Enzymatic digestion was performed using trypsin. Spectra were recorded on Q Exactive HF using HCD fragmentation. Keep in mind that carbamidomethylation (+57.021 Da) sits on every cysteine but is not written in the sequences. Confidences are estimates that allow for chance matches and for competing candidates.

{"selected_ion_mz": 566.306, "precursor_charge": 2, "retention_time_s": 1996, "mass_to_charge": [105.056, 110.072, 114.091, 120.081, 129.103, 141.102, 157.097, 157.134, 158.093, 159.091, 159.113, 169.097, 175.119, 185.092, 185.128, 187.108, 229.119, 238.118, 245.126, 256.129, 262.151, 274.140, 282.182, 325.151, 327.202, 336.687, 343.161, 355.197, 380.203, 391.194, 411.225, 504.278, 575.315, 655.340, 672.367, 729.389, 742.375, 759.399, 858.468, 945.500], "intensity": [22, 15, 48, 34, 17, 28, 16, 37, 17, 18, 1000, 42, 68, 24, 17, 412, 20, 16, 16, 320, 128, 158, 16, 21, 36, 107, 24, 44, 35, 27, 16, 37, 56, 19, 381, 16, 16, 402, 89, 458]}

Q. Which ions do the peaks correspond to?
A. y1 at 175.119; y2 at 262.151; y3 at 391.194; y4 at 504.278; y5 at 575.315; y6 at 672.367; y6++ at 336.687; y7 at 759.399; y7++ at 380.203; y8 at 858.468; y9 at 945.500; b2 at 187.108; b3 at 274.140; y1-NH3 at 158.093; y2-NH3 at 245.126; y6-NH3 at 655.340; y7-NH3 at 742.375; b2-H2O at 169.097; b3-H2O at 256.129; b4-H2O at 355.197; a2 at 159.113; internal SP-CO at 157.097; internal AL-CO at 157.134; internal SP at 185.092; internal AL at 185.128; internal PAL at 282.182; internal PALE at 411.225

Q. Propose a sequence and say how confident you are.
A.
1. SVSVSPALESR (confident, 99%)

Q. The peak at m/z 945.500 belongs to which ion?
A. m/z 945.500, ion y9, the last 9 residues (SVSPALESR), charge 1+.

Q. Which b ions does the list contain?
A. b2 and b3.